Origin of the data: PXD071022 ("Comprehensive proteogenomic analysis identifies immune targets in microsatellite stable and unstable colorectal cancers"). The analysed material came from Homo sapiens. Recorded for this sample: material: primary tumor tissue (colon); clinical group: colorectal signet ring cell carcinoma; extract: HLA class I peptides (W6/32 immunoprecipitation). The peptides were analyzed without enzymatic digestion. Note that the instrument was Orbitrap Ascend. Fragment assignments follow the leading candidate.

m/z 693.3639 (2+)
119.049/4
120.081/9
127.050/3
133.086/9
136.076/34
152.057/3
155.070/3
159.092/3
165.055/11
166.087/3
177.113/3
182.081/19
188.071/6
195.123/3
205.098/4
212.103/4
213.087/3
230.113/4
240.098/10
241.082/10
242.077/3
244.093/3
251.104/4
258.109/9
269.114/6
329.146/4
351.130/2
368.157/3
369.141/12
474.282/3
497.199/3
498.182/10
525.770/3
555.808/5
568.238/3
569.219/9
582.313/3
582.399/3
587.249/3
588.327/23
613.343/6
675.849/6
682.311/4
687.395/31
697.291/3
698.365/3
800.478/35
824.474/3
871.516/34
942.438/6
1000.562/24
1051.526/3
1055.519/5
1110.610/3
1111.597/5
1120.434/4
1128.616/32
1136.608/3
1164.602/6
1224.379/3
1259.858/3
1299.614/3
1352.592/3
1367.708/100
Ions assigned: y1 +W = 205.098; y3 +RL = 474.282; y4 +N = 588.327; y5 +V = 687.395; y6 +L = 800.478; y7 +A = 871.516; y8 +E = 1000.562; y9 +Q = 1128.616; b2 +QE = 258.109; y9-H2O = 1110.610; y9-NH3 = 1111.597; y9-H2O++ = 555.808; b2-H2O = 240.098; b2-NH3 = 241.082; b3-H2O = 368.157; b3-NH3 = 369.141; b4-H2O = 497.199; b4-NH3 = 498.182; b5-H2O = 568.238; b5-NH3 = 569.219; b6-NH3 = 682.311; b9-NH3 = 1051.526; b9-H2O++ = 525.770; b10-NH3 = 1164.602; b10-H2O++ = 582.313; a2 = 230.113; int QEA = 329.146; imm(W) = 159.092
Interpretation: QEQEALVNRLW
Certainty: 99%
Next best: -
Modifications: none | Precursor error: +2.4 ppm | Explained intensity: 51% | Bond coverage: 8 of 10 | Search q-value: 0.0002 | Protein: Coiled-coil domain-containing protein 6 (CCDC6, Q16204) | Organism: Homo sapiens | Stretches of unproven order: Q1-E2, R9-L10